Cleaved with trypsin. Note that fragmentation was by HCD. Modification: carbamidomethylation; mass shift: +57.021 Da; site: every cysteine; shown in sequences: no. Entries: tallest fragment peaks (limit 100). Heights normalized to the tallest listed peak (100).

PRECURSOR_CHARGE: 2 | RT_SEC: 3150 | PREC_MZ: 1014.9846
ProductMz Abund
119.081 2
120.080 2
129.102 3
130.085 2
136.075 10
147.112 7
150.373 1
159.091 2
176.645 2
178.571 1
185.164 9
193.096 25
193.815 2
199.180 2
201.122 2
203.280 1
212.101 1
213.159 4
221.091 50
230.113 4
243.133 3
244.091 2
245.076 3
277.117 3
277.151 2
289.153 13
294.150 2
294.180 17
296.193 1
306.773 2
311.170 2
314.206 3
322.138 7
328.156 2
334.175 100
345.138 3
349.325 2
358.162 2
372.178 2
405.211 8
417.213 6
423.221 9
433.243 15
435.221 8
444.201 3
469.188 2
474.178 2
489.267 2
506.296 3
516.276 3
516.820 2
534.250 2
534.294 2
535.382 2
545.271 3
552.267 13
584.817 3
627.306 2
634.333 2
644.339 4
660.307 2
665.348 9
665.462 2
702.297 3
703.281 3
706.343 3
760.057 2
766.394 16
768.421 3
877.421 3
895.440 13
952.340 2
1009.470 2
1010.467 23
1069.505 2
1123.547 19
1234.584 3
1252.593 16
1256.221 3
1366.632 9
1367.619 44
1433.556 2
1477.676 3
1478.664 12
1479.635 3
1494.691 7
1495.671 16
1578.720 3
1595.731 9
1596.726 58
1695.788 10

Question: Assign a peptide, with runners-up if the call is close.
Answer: {"GYLVTQDELDQ[+0.9840]TLEEFK": "99%"}

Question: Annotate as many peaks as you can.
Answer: 120.080 imm F, 129.102 y1-H2O+, 130.085 y1-NH3+, 136.075 imm Y, 147.112 y1+, 185.164 LV-CO internal, 193.096 a2+, 201.122 VT internal, 212.101 TQ-H2O internal, 213.159 LV internal, 221.091 b2+, 230.113 TQ internal, 243.133 EL internal, 244.091 QD internal, 245.076 DE internal, 277.117 EF internal, 277.151 y2-NH3+, 294.180 y2+, 314.206 LVT internal, 334.175 b3+, 345.138 TQD internal, 358.162 DEL internal, 372.178 LEE internal, 405.211 y3-H2O+, 423.221 y3+, 433.243 b4+, 474.178 TQDE internal, 506.296 a5+, 516.276 b5-H2O+, 534.250 y4-H2O+, 534.294 b5+, 552.267 y4+, 644.339 b6-H2O+, 665.348 y5+, 766.394 y6+, 877.421 y7-H2O+, 895.440 y7+, 1010.467 y8+, 1123.547 y9+, 1234.584 y10-H2O+, 1252.593 y10+, 1367.619 y11+, 1477.676 y12-H2O+, 1478.664 y12-NH3+, 1495.671 y12+, 1578.720 y13-H2O+, 1596.726 y13+, 1695.788 y14+